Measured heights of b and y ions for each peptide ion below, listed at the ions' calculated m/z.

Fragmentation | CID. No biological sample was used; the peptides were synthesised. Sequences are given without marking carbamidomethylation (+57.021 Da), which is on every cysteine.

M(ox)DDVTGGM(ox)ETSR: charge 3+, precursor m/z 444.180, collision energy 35
BEGIN PEAKS
175.119/6 y1
182.103/1 y3++
246.624/3 y4++
262.151/16 y2
263.070/8 b2
320.142/35 y5++
348.653/15 y6++
363.199/51 y3
377.163/6 y7++
378.097/6 b3
427.687/4 y8++
477.165/10 b4
477.221/10 y9++
492.241/100 y4
578.213/9 b5
592.248/5 y11++
635.234/5 b6
639.277/3 y5
692.256/10 b7
696.298/2 y6
753.320/2 y7
839.291/1 b8
END PEAKS

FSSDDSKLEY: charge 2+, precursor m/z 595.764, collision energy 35
BEGIN PEAKS
182.081/29 y1
235.108/24 b2
311.124/5 y2
320.171/1 y5++
322.140/1 b3
384.164/1 b7++
424.208/5 y3
435.198/1 y7++
437.167/8 b4
440.706/4 b8++
478.714/7 y8++
505.227/52 b9++
522.230/7 y9++
552.194/22 b5
552.303/22 y4
639.226/20 b6
639.335/20 y5
754.362/16 y6
767.321/12 b7
869.389/11 y7
880.405/24 b8
956.421/80 y8
1009.447/100 b9
1043.453/13 y9
END PEAKS

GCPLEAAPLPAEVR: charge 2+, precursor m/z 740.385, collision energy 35
BEGIN PEAKS
218.059/1 b2
274.187/1 y2
315.112/1 b3
391.232/1 y7++
403.230/2 y3
428.196/4 b4
462.269/1 y9++
474.267/1 y4
526.790/1 y10++
557.239/12 b5
571.320/16 y5
583.332/1 y11++
628.276/20 b6
631.859/72 y12++
684.404/1 y6
699.313/61 b7
711.874/1 y13++
781.457/100 y7
796.366/1 b8
852.494/32 y8
909.450/14 b9
923.531/29 y9
1006.503/1 b10
1052.573/11 y10
1077.540/1 b11
1165.658/1 y11
1206.582/2 b12
1262.710/5 y12
1305.651/2 b13
END PEAKS

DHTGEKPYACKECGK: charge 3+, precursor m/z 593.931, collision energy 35
BEGIN PEAKS
204.134/2 y2
253.093/38 b2
311.155/1 y5++
334.654/1 b6++
354.141/9 b3
364.165/9 y3
383.180/1 b7++
391.170/4 y6++
411.162/1 b4
464.712/3 b8++
493.208/6 y4
500.230/4 b9++
508.220/3 y8++
540.205/6 b5
556.747/21 y9++
580.245/8 b10++
620.794/10 y10++
621.302/11 y5
644.293/1 b11++
668.300/4 b6
685.316/2 y11++
708.814/3 b12++
713.826/70 y12++
764.350/100 y13++
765.353/25 b7
781.333/7 y6
788.830/1 b13++
817.340/8 b14++
832.880/1 y14++
852.370/5 y7
928.416/1 b8
999.453/1 b9
1015.434/1 y8
1112.486/7 y9
1159.484/1 b10
1240.581/1 y10
END PEAKS